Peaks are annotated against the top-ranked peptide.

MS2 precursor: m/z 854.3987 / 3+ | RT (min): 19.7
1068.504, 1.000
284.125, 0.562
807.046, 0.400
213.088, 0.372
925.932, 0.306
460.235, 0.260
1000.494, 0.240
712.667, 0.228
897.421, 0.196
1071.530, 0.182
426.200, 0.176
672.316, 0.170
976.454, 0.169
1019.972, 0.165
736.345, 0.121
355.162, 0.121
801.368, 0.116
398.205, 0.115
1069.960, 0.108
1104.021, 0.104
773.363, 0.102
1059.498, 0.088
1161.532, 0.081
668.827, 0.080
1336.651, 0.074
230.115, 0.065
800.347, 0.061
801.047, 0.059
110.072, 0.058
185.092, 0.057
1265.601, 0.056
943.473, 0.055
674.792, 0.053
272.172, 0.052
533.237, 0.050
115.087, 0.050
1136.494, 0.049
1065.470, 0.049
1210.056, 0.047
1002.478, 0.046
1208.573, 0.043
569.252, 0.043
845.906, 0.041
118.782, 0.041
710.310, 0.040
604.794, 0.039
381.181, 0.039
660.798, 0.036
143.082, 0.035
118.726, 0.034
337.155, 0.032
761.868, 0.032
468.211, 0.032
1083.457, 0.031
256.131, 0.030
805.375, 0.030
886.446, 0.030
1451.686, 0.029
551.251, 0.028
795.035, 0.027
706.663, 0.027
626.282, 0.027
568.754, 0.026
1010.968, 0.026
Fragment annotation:
mz,ion
272.172,y2
460.235,y4
672.316,y6
773.363,y7
886.446,y8
943.473,y9
1000.494,y10
1071.530,y11
604.794,y12(2+)
1265.601,y13
1336.651,y14
668.827,y14(2+)
1451.686,y15
761.868,y16(2+)
805.375,y17(2+)
897.421,y19(2+)
925.932,y20(2+)
976.454,y21(2+)
1019.972,y22(2+)
1068.504,y23(2+)
1104.021,y24(2+)
1161.532,y25(2+)
1210.056,y26(2+)
807.046,y26(3+)
143.082,b2
355.162,b4
426.200,b5
1010.968,y22-H2O(2+)
1059.498,y23-H2O(2+)
337.155,b4-H2O
1136.494,b26-H2O(2+)
115.087,a2
398.205,a5
185.092,internal PS
213.088,internal PD
256.131,internal APS
284.125,internal APD
381.181,internal PDAP
468.211,internal PDAPS
110.072,imm H
Rank 1: AAPDAPSTGPSSADAGHAGGLTPDGMPR
Confidence: confident, 99%
Modified residues: none
Molecular formula: C105H165N33O40S
Monoisotopic mass: 2560.1612 Da
Mass error: +5.1 ppm
Bond coverage: 22 of 27
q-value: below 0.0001
From protein: Radical SAM domain protein (DVU_3054, Q726Q2)
Position in protein: 256-283
Organism: Nitratidesulfovibrio vulgaris

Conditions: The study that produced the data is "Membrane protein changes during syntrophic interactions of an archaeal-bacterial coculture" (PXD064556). The study covers Nitratidesulfovibrio vulgaris str. Hildenborough and Methanococcus maripaludis S2. Sample conditions: material: whole cells; medium: CCMA medium, anaerobic, 37 °C; time: stationary phase. The protease here was trypsin. Fragmentation: HCD; instrument: Orbitrap Exploris 480.